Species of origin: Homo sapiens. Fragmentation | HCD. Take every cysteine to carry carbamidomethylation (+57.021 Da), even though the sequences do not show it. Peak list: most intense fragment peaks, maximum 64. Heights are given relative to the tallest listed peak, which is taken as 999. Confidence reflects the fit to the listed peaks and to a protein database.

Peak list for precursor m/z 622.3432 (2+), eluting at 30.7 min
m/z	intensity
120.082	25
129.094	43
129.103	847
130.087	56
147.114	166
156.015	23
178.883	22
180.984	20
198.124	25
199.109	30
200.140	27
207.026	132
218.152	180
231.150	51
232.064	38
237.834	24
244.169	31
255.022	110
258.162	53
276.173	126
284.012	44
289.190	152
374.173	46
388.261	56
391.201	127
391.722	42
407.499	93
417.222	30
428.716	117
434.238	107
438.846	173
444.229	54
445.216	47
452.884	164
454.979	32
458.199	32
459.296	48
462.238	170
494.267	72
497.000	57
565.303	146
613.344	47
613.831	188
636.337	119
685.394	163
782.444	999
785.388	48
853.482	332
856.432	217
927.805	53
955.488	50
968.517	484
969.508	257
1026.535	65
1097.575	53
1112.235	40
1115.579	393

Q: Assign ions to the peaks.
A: y1 = 147.114, y2 = 218.152, y3 = 289.190, y4 = 388.261, y5 = 459.296, y7 = 685.394, y8 = 782.444, y8^2 = 391.722, y9 = 853.482, y10 = 968.517, y11 = 1115.579, b2 = 276.173, b3 = 391.201, b4 = 462.238, b7 = 785.388, b8 = 856.432, b8^2 = 428.716, b9 = 955.488, b10 = 1026.535, b11 = 1097.575, y1-H2O = 129.103, y1-NH3 = 130.087, y2-H2O = 200.140, b2-H2O = 258.162, b3-NH3 = 374.173, b4-H2O = 444.229, b4-NH3 = 445.216, p-H2O^2 = 613.344, p-NH3^2 = 613.831, internal PPEAV = 494.267, internal PPEAVA = 565.303, immonium F = 120.082

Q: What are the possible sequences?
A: KFDAPPEAVAAK
ID confidence: high

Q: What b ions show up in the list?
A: b2, b3, b4, b7, b8, b9, b10 and b11.

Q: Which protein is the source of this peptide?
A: Secretoglobin family 1D member 2 (SCGB1D2, O95969), residues 48 to 59.